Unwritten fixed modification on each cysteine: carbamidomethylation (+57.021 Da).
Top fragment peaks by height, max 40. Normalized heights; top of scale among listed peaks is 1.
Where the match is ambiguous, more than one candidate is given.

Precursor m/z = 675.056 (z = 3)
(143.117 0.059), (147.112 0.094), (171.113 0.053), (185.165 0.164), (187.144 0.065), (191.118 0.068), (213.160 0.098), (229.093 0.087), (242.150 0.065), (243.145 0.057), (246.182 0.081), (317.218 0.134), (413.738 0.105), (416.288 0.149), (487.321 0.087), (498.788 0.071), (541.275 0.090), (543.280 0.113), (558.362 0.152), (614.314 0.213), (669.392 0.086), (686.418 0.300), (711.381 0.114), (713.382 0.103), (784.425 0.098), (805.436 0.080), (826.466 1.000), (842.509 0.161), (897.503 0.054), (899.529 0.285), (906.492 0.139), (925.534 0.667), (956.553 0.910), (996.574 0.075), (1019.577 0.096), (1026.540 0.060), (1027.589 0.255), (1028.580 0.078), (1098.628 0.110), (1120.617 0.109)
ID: IVAKDVEAVAAGGGVQAAVAVK (99%)
Formula: C89H155N25O28; Intensity explained: 75%; Cleavages seen: 14 of 21; Neutral mass: 2022.146 Da; Order not shown by the fragments: I1-V2, A3-A8, G14-V15
Ion assignments: [(143.117, "int. VA-28"), (147.112, "y1"), (171.113, "int. VA"), (185.165, "a2"), (213.160, "b2"), (242.150, "int. AVA"), (246.182, "y2"), (317.218, "y3"), (413.738, "b8^2"), (416.288, "y4"), (487.321, "y5"), (498.788, "b10^2"), (558.362, "y6"), (686.418, "y7"), (826.466, "b8"), (842.509, "y9"), (899.529, "y10"), (925.534, "b9"), (956.553, "y11"), (996.574, "b10"), (1027.589, "y12"), (1098.628, "y13")]

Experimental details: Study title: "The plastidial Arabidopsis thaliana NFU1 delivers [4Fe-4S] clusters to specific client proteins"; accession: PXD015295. organism=Arabidopsis thaliana. Recorded for this sample: material: seedlings; time: 14 days; extract: anti-GFP co-immunoprecipitate. For digestion, trypsin was used. The instrument used was Q Exactive. Fragments with a clear isotope pattern were recalculated as singly charged ions.